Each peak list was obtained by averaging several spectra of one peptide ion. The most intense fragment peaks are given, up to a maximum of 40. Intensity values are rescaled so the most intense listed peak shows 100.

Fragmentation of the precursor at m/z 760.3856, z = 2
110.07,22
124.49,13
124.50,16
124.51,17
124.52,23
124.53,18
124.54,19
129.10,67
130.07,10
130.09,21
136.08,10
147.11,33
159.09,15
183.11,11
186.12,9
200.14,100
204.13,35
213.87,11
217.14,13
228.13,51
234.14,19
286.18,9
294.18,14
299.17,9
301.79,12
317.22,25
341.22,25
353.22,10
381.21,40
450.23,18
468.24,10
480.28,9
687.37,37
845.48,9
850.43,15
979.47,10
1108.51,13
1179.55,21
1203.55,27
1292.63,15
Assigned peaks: 147.11 y1+; 687.37 y6+; 850.43 y7+; 979.47 y8+; 1108.51 y9+; 1179.55 y10+; 1292.63 y11+; 228.13 b2+; 341.22 b3+; 129.10 y1-H2O+; 130.09 y1-NH3+; 200.14 a2+; 136.08 imm. Y
Candidate peptides:
1) NILAEEYPDQTVK, 99%
Mods: none
Chemical formula: C67H106N16O24
Monoisotopic mass: 1518.7566 Da
Share of listed intensity explained: 49%
Bonds covered: 7 of 12
Residues whose order the peaks leave open: N1-I2, P8-V12

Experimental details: The sample was prepared from Escherichia coli. For these spectra the fragmentation method was HCD.